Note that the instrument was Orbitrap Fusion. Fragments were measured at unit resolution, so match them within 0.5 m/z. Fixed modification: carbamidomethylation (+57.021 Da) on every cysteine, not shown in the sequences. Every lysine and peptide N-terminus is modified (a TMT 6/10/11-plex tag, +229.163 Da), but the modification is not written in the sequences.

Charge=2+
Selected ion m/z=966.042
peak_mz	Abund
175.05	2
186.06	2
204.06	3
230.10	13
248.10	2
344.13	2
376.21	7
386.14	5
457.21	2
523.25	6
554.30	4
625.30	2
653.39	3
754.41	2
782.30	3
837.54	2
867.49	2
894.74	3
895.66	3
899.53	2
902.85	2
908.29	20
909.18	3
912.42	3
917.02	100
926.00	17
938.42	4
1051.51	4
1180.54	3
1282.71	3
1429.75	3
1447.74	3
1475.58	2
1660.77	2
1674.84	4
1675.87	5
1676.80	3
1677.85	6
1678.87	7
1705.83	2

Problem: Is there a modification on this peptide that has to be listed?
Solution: Yes: phosphorylation on S3.

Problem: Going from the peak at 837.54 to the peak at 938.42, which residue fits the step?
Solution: Gap 100.88: threonine (T), residue mass 101.05.

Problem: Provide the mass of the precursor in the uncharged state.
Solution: Evaluating 2 × (m/z − 1.00728) gives 1930.069 Da.

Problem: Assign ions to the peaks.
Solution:
m/z 376.21: y1
m/z 523.25: y2
m/z 837.54: y5
m/z 938.42: y6
m/z 1051.51: y7
m/z 386.14: b1
m/z 1429.75: y10-NH3
m/z 1447.74: y11-H3PO4
m/z 554.30: b3-H3PO4
m/z 653.39: b4-H3PO4
m/z 782.30: b5-H3PO4
m/z 457.21: a2
m/z 917.02: prec-H3PO4^2

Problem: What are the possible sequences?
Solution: {"RVS(ph)VELTNSLFK": "98%"}

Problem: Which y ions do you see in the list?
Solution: y1, y2, y5, y6 and y7.

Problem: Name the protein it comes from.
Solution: Junction plakoglobin (JUP, P14923), residues 663 to 674.

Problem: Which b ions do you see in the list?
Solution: b1.